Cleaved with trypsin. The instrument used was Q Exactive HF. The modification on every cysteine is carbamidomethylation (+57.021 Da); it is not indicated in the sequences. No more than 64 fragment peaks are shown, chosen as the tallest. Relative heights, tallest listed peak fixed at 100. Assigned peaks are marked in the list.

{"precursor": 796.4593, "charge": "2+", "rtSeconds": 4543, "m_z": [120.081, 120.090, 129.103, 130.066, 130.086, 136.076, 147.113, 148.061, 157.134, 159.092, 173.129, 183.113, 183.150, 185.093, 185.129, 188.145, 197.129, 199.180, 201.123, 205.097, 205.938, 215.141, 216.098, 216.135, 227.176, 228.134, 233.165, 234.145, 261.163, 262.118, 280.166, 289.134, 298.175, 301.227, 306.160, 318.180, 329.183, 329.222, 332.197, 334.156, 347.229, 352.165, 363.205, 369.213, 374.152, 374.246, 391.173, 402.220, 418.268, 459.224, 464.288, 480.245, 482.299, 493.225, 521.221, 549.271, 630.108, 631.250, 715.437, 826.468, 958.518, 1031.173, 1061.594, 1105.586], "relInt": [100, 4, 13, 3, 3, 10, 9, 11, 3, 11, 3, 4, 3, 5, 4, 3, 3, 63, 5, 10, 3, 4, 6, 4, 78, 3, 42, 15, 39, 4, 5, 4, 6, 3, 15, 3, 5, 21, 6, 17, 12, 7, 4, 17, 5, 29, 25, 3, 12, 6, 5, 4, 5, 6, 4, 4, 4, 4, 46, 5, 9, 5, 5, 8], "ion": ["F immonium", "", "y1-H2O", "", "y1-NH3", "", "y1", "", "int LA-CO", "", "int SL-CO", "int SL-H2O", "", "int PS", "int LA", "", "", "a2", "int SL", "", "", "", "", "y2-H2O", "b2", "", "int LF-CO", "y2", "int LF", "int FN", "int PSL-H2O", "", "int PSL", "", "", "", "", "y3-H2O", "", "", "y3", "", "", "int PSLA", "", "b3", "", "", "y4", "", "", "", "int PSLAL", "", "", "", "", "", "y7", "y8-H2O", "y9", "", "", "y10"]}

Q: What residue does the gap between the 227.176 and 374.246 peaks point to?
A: Gap 147.070: phenylalanine (F), residue mass 147.068.

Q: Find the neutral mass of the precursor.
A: Computed: 1590.904 Da. Method: (m/z − 1.00728) × 2.

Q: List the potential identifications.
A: LLFLFNEPSLALSK
Match confidence: almost certain, 99%
Other candidates: none